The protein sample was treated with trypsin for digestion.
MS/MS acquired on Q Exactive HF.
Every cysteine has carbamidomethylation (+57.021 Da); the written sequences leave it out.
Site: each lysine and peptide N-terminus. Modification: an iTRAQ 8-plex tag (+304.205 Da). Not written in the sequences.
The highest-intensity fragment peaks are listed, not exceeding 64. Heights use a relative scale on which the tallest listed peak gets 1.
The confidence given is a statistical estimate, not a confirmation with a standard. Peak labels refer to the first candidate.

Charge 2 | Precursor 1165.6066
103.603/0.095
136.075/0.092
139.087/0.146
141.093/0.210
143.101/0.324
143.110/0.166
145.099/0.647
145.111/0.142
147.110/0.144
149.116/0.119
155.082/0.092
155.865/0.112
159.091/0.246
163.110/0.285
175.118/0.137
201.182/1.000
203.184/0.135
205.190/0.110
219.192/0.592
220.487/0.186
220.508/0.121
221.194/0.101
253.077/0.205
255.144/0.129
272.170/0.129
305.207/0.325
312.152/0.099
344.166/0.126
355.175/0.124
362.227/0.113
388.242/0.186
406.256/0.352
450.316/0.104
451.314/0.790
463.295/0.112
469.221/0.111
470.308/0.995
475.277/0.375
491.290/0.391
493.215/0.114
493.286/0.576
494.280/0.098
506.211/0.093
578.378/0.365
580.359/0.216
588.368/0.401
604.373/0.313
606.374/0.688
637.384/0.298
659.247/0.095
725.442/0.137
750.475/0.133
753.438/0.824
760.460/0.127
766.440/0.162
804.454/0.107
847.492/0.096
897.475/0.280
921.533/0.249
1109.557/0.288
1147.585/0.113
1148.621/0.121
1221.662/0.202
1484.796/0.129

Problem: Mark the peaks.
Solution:
451.31  y1 +K
580.36  y2 +E
766.44  y3 +W
897.48  y4 +M
1109.56  y6 +PD
406.26  b1 +T
493.29  b2 +S
606.37  b3 +I
753.44  b4 +F
921.53  b6 +PA
1221.66  b8 +WN
475.28  b2-H2O
588.37  b3-H2O
578.38  a3
725.44  a4
355.18  int PAW
469.22  int PAWN
659.25  int PDMWE
159.09  immonium W

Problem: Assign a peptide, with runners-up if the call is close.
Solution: TSIFPAWNPDMWEK [0.99]

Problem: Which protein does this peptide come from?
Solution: Gelsolin (C7M84_011321, A0A3R7MUZ7), residues 715 to 728.

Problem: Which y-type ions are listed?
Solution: y1, y2, y3, y4 and y6.

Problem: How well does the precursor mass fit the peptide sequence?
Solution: A theoretical m/z of 1165.6086 puts the error at -1.7 ppm.